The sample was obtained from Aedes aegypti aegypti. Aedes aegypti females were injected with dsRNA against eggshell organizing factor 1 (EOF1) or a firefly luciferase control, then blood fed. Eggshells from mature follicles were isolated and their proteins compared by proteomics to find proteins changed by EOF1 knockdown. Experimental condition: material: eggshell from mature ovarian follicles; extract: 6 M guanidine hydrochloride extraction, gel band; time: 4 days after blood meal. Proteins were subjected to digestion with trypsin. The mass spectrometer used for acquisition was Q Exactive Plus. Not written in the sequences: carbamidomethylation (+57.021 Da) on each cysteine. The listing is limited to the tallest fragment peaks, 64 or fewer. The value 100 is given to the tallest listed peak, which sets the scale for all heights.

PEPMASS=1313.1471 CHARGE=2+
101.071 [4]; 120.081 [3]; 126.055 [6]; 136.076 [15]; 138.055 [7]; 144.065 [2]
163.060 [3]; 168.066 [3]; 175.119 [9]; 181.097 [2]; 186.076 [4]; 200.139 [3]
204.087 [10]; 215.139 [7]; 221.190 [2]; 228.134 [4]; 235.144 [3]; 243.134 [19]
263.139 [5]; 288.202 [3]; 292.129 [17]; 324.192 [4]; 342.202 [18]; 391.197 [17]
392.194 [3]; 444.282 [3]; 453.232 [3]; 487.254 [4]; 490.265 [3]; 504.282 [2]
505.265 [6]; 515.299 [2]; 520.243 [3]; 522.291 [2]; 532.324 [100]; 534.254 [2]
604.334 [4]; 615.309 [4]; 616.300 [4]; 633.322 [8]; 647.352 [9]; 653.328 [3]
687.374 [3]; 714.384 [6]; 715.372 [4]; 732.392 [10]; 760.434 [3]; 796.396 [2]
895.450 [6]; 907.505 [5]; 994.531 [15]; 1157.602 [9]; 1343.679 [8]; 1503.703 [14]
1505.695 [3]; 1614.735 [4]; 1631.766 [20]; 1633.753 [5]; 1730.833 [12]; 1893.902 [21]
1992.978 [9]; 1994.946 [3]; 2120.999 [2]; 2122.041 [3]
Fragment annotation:
- 175.119: y1 +R
- 288.202: y2 +L
- 532.324: y4 +PF
- 647.352: y5 +D
- 760.434: y6 +L
- 907.505: y7 +F
- 1157.602: y9 +YS
- 1343.679: y10 +W
- 1503.703: y11 +C
- 1730.833: y13 +VQ
- 1893.902: y14 +Y
- 1992.978: y15 +V
- 243.134: b2 +EL
- 342.202: b3 +V
- 505.265: b4 +Y
- 633.322: b5 +Q
- 732.392: b6 +V
- 895.450: b7 +Y
- 994.531: b8 +V
- 1631.766: b12
- 515.299: y4-NH3
- 324.192: b3-H2O
- 487.254: b4-H2O
- 615.309: b5-H2O
- 616.300: b5-NH3
- 714.384: b6-H2O
- 715.372: b6-NH3
- 1614.735: b12-NH3
- 215.139: a2
- 200.139: internal QV-CO
- 228.134: internal QV
- 235.144: internal VY-CO
- 263.139: internal VY
- 292.129: internal YQ
- 391.197: internal VYQ
- 490.265: internal VYQV
- 504.282: internal LVYQ
- 101.071: Imm-Q
- 120.081: Imm-F
- 136.076: Imm-Y
Best candidate: ELVYQVYVQCWYSFLDPFLR 99%
Formula: C127H177N27O32S
Error: +0.9 ppm
Explained intensity: 83%
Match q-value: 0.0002
Residues whose order the peaks leave open: E1-L2, P17-F18